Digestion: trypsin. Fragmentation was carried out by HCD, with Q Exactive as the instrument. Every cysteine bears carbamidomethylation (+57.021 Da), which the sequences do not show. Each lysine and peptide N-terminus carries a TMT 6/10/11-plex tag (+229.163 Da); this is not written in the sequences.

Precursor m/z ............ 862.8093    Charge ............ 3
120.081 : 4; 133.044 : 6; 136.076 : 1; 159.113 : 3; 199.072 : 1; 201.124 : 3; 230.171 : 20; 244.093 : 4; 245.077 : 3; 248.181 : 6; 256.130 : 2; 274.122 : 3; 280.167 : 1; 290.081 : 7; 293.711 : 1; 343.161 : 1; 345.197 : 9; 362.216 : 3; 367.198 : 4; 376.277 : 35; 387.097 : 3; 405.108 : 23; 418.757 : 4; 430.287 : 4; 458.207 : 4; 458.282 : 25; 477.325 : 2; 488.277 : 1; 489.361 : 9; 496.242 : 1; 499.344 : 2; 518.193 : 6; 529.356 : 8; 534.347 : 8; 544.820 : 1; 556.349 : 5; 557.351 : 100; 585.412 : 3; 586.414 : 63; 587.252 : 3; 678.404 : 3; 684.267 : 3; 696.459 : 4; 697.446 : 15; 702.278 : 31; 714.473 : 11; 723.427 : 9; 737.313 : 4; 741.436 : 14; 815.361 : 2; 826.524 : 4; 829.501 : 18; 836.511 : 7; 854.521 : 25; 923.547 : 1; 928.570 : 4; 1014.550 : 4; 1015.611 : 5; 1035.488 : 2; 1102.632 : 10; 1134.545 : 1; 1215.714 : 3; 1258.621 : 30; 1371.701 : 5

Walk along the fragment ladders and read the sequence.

The precursor at m/z 862.8093, charge 3+, has a neutral mass of 2585.406 Da.

Stepping through the y ions from the C-terminus, beginning from water plus a proton (19.018):
y1 376.277: +357.259 = K(+229.16)
y2 489.361: +113.084 = L/I
y3 586.414: +97.053 = P
y4 714.473: +128.059 = Q
y5 829.501: +115.028 = D
y6 928.570: +99.069 = V
y8 1102.632: +174.062 = a gap consistent with S + S
y9 1215.714: +113.082 = L/I
Remainder from the last y ion to MH+: 1370.70 = residues not identified by this step

b ions in order from the N-terminus, measured from a proton (1.007):
b1 345.197: +344.190 = D with the terminal +229.16
b2 458.282: +113.085 = L/I
b3 557.351: +99.069 = V
b5 741.436: +184.085 = a mass that would fit P + S
b6 854.521: +113.085 = L/I
b7 1014.550: +160.029 = C(+57.02)
b9 1258.621: +244.071 = a mass that would fit D + E, or M(+15.99) + P
b10 1371.701: +113.080 = L/I

Partial sequence: DLV{184.085}LC{244.071}LL{174.062}VDQPLK. Any L could be I.

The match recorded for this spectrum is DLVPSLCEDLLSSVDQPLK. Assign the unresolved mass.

184.085 Da is PS, whose residues add up to 184.085.
244.071 Da is ED, whose residues add up to 244.070.
174.062 Da is SS, whose residues add up to 174.064.
Peptide mass: 2585.403 Da (calculated).

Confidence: very strong, 99%
Ion assignments: {"imm C(cam)": 133.044, "internal-SL": 201.124, "tag ion": 230.171, "internal-DQ": 244.093, "internal-ED": 245.077, "internal-LC": 274.122, "internal-CE": 290.081, "y3 2+": 293.711, "internal-VDQ": 343.161, "b1": 345.197, "y1": 376.277, "internal-CED-H2O": 387.097, "internal-CED": 405.108, "a2": 430.287, "internal-PSLC": 458.207, "b2": 458.282, "y2": 489.361, "internal-LCED": 518.193, "a3": 529.356, "b3": 557.351, "y3": 586.414, "internal-PSLCE": 587.252, "y4-H2O": 696.459, "y4-NH3": 697.446, "internal-PSLCED": 702.278, "y4": 714.473, "b5-H2O": 723.427, "b5": 741.436, "a6": 826.524, "y5": 829.501, "b6-H2O": 836.511, "b6": 854.521, "y6": 928.570, "b7": 1014.550, "y8": 1102.632, "y9": 1215.714, "b9": 1258.621, "b10": 1371.701}